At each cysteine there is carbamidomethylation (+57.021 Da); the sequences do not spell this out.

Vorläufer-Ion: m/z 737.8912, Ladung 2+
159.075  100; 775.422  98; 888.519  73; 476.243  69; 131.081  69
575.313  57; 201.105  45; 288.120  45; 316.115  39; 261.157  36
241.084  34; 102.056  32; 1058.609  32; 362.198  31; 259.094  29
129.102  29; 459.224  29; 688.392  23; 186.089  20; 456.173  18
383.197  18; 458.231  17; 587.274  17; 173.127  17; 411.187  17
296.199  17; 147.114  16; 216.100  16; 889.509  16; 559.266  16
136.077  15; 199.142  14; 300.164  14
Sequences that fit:
1) SAEEGLISIVNTNK (very high)
Modified residues: none
Theoretical neutral mass: 1473.7675 Da
Precursor error: +0.2 ppm
Matched intensity: 72%
From protein: Cell wall-associated serine protease PrtA (prtA, A0A0H2ZRA8)
Location: 1064-1077
Species: Streptococcus pneumoniae
Neutral mass: 1473.768 Da
Order not fixed by the main ion series: S1-A2, G5-L6
Fragment assignments: 147.114 [y(1)] | 261.157 [y(2)] | 362.198 [y(3)] | 476.243 [y(4)] | 575.313 [y(5)] | 688.392 [y(6)] | 775.422 [y(7)] | 888.519 [y(8)] | 1058.609 [y(10)] | 159.075 [b(2)] | 288.120 [b(3)] | 587.274 [b(6)] | 129.102 [y(1)-H2O] | 458.231 [y(4)-H2O] | 459.224 [y(4)-NH3] | 456.173 [b(5)-H2O] | 131.081 [a(2)] | 559.266 [a(6)] | 102.056 [immonium E]

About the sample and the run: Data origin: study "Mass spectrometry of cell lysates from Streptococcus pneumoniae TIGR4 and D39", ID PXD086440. Species in the dataset: Streptococcus pneumoniae TIGR4 and Streptococcus pneumoniae D39. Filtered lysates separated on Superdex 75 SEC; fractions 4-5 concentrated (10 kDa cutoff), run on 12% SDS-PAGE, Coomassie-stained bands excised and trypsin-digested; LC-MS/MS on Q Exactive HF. Experimental condition: strain: TIGR4; genotype: wild type; material: cell lysate; extract: size-exclusion fractions 4-5, >10 kDa, SDS-PAGE band. Proteolysis was carried out with trypsin. The measurements were made on Q Exactive HF.